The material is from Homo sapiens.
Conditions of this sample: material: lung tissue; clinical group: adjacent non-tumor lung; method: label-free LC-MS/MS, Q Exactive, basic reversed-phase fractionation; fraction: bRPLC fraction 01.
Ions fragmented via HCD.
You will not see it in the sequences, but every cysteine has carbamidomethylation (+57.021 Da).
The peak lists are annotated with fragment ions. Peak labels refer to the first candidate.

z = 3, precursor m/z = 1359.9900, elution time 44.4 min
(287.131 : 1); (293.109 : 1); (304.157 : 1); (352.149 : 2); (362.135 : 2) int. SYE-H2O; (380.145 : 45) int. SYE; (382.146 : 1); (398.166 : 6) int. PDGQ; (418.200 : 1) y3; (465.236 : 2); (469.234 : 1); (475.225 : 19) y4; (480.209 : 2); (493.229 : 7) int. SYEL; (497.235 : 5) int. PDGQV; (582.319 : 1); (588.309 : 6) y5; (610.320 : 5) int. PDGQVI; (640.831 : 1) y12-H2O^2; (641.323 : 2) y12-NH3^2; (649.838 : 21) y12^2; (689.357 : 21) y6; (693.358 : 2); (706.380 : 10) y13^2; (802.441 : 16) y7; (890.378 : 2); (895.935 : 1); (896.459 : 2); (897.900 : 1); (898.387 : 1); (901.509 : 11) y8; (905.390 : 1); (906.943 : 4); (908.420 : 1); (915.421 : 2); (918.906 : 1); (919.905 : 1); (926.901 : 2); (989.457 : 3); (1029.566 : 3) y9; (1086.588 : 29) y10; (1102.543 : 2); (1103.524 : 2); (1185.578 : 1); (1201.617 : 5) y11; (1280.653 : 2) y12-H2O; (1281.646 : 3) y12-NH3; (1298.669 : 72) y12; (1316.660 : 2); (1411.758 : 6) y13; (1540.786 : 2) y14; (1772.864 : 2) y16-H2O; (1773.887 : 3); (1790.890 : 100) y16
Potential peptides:
  YVALDFEQEMATVASSSSLEKSYELPDGQVITIGNER with an M+1 precursor	60%
  YVALDFEQ(+0.98)EMATVASSSSLEKSYELPDGQVITIGNER	30%
Deamidation and a 13C precursor both add about 1 Da.
Source protein: POTE ankyrin domain family member F (POTEF, A5A3E0)
Protein positions: 918-954